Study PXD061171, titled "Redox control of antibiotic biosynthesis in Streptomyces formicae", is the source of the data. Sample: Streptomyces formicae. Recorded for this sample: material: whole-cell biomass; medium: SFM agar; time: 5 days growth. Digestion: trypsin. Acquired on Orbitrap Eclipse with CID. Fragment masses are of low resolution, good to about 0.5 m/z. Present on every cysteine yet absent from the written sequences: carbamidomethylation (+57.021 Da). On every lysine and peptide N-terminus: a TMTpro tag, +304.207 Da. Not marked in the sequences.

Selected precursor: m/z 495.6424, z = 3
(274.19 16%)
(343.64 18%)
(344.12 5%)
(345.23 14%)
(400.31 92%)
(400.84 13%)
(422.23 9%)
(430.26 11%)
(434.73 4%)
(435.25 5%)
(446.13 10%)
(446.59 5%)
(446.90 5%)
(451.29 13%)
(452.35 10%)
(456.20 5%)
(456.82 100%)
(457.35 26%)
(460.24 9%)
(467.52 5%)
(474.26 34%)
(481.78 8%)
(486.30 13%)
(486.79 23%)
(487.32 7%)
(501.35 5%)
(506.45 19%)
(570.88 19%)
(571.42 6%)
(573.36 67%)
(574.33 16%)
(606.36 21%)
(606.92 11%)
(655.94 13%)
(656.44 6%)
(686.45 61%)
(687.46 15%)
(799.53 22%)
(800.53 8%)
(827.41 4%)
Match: PVGQLLVEAVR, 99%
Calculated monoisotopic mass: 1483.9047 Da | Precursor error: +0.4 ppm | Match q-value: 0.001 | Protein match: Iron utilization protein (KY5_1423, A0A291Q3Y7) | Species: Streptomyces formicae | Precursor neutral mass: 1483.905 Da | Order not fixed by the main ion series: P1-V2, G3-L6
Peaks accounted for: 274.19 (y2+), 343.64 (y6++ or b4++), 345.23 (y3+), 400.31 (y7++ or b5++), 456.82 (b6++), 474.26 (y4+), 501.35 (b2+), 506.45 (b7++), 570.88 (b8++), 573.36 (y5+), 574.33 (y5+ 13C), 606.36 (b9++), 655.94 (b10++), 686.45 (y6+ or b4+), 799.53 (y7+ or b5+)